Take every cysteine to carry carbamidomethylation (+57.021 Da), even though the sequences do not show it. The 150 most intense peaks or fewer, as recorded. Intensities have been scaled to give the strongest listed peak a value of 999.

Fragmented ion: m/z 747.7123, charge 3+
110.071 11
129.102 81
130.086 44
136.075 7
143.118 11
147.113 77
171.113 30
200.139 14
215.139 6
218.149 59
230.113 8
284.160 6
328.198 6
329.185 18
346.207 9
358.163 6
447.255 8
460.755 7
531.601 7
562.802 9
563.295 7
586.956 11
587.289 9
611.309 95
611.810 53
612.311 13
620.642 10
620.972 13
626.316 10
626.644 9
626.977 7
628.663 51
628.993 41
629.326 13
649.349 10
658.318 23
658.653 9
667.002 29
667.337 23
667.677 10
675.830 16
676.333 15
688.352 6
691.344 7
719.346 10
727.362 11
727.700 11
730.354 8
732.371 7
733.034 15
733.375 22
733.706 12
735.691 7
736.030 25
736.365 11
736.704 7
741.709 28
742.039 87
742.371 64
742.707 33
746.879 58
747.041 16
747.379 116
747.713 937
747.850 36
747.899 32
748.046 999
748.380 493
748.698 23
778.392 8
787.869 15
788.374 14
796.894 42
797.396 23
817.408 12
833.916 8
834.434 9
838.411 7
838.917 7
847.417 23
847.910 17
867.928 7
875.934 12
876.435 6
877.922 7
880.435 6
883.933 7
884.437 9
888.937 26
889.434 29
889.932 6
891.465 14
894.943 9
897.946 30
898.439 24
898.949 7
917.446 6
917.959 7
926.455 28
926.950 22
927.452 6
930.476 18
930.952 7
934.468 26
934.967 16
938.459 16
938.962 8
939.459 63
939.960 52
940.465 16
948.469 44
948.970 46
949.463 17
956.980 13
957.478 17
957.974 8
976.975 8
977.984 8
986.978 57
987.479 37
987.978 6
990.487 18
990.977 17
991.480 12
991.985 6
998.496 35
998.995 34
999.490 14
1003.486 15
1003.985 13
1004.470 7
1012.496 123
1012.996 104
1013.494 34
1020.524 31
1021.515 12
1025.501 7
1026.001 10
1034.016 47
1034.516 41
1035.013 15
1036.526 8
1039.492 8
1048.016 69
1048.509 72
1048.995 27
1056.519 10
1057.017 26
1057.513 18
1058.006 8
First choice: LEDLHRRWDELETTTQAK - 99%
Monoisotopic mass: 2240.1186 Da; Share of listed intensity explained: 74%; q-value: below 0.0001; Source protein: Spectrin beta chain (Sptbn2, Q68FG2); Species: Mus musculus; Precursor neutral mass: 2240.115 Da
Fragment assignments: prec^3+i at 748.046, prec^3 at 747.713, prec^3+2i at 748.380, b16^2 at 1012.496, b16^2+i at 1012.996, b9^2 at 611.309, prec-17^3 at 742.039, y1-18 at 129.102, y1 at 147.113, b17^2+i at 1048.509, b17^2 at 1048.016, prec-17^3+i at 742.371, b15-18^2 at 939.459, y2 at 218.149, b9^2+i at 611.810, b15-18^2+i at 939.960, y15^3 at 628.663, b15^2+i at 948.970, b15^2 at 948.469, y1-17 at 130.086, b12^2 at 796.894, y15^3+i at 628.993, b16^2+2i at 1013.494, prec-17^3+2i at 742.707, y9 at 1020.524, b14^2 at 897.946, b14-18^2+i at 889.434, y16^3 at 667.002, prec-18^3 at 741.709, b14-18^2 at 888.937, b12^2+i at 797.396, b13^2 at 847.417, y16^3+i at 667.337, y3-17 at 329.185, b10^2 at 675.830, b15-18^2+2i at 940.465, y9-17 at 1003.486, b10^2+i at 676.333, y2-18 at 200.139, y8 at 891.465, b9^2+2i at 612.311, y15^3+2i at 629.326, y13^2 at 817.408, immonium H at 110.071, y6 at 649.349, y16^3+2i at 667.677, y3 at 346.207, y4 at 447.255, b17-17^2 at 1039.492, y7 at 778.392, y12-18^2 at 730.354, int(TQ) at 230.113, b11^2 at 732.371, b13-18^2 at 838.411, b13-18^2+i at 838.917, b7^2 at 460.755, b14-18^2+2i at 889.932, b3 at 358.163, y3-18 at 328.198, a2 at 215.139

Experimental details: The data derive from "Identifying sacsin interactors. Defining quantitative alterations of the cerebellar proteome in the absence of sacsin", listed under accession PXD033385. The study covers Homo sapiens and Mus musculus. Sample conditions: strain: C57BL/6; material: cerebellum; genotype: Sacs knockout; extract: whole tissue lysate (8 M urea); method: Orbitrap Exploris 480. The peptides result from digestion with trypsin. Fragmentation = HCD.